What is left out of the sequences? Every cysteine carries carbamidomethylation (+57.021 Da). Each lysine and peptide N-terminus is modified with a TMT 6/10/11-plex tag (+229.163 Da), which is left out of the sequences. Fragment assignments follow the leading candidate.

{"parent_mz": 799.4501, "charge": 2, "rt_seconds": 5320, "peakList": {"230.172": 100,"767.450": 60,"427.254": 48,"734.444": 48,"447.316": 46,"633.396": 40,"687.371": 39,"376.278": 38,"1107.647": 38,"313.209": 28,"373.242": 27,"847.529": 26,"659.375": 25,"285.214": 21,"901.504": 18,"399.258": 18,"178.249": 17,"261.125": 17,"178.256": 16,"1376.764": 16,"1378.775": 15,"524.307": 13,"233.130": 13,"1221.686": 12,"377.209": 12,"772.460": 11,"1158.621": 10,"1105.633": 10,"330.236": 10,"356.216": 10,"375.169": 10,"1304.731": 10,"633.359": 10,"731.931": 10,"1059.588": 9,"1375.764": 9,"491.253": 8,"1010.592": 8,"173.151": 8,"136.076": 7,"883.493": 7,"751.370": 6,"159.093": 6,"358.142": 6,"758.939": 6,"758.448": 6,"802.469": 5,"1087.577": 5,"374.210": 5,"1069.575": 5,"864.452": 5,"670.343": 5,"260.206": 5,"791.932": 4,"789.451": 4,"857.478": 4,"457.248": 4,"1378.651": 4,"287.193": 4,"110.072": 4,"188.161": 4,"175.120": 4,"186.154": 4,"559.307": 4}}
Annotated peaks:
mz,ion
230.172,cleaved tag
767.450,p-CH4SO++
427.254,b2-CH4SO
734.444,y4
447.316,y2
633.396,y3
687.371,b4-CH4SO
376.278,y1
1107.647,y7
847.529,y5
901.504,b6-CH4SO
524.307,b3-CH4SO
1221.686,y8
377.209,b1
1158.621,b8-CH4SO
375.169,internal NPY
491.253,b2
1010.592,y6
136.076,Imm-Y
751.370,b4
159.093,Imm-W
1087.577,b7-CH4SO
374.210,internal PYI
864.452,b5
Peptide call: M[Oxidation]NPYITWAK - 99%
Chemical formula: C69[13C]8H118N14[15N]2O18S
Calculated monoisotopic mass: 1596.8740 Da
Error: +7.3 ppm

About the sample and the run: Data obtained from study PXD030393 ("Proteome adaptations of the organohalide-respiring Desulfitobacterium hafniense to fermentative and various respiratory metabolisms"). Taxonomy: Desulfitobacterium hafniense DCB-2. Experimental condition: strain: DCB-2; material: cells; extract: OFF-Gel peptide fraction; fraction: 12. Digestion protease: trypsin. The spectra come from Orbitrap Fusion Lumos, and fragmentation was by HCD.